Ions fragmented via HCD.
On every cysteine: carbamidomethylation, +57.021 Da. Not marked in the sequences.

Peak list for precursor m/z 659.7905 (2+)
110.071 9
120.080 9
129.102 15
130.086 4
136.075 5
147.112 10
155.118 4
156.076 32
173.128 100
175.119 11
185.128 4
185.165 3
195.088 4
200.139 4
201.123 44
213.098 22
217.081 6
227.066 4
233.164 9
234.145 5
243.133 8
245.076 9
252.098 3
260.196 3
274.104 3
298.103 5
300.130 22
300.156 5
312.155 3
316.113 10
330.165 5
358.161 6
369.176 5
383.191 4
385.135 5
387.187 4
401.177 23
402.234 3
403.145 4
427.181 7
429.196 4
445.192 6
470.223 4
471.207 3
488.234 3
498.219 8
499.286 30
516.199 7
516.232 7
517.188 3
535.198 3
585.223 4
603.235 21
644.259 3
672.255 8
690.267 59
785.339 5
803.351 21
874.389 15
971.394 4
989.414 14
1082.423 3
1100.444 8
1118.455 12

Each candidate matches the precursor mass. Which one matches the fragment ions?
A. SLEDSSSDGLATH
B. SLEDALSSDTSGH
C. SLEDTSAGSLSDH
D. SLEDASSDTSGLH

Option: B; peptide: SLEDALSSDTSGH. In terms of matched b and y ions, the counts are 7 for A, 15 for B, 7 for C and 9 for D.

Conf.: 0.99
Fragment matches:
156.076 y1+
213.098 y2+
300.130 y3+
401.177 y4+
516.199 y5+
603.235 y6+
690.267 y7+
803.351 y8+
874.389 y9+
989.414 y10+
1118.455 y11+
201.123 b2+
330.165 b3+
445.192 b4+
516.232 b5+
195.088 y2-H2O+
585.223 y6-H2O+
672.255 y7-H2O+
785.339 y8-H2O+
1100.444 y11-H2O+
312.155 b3-H2O+
427.181 b4-H2O+
498.219 b5-H2O+
173.128 a2+
488.234 a5+
185.128 int(AL)
217.081 int(DT)
227.066 int(ED-H2O)
243.133 int(LE)
245.076 int(ED)
298.103 int(EDA-H2O)
300.156 int(DAL)
316.113 int(EDA)
358.161 int(LED)
387.187 int(DALS)
429.196 int(LEDA)
110.071 immonium H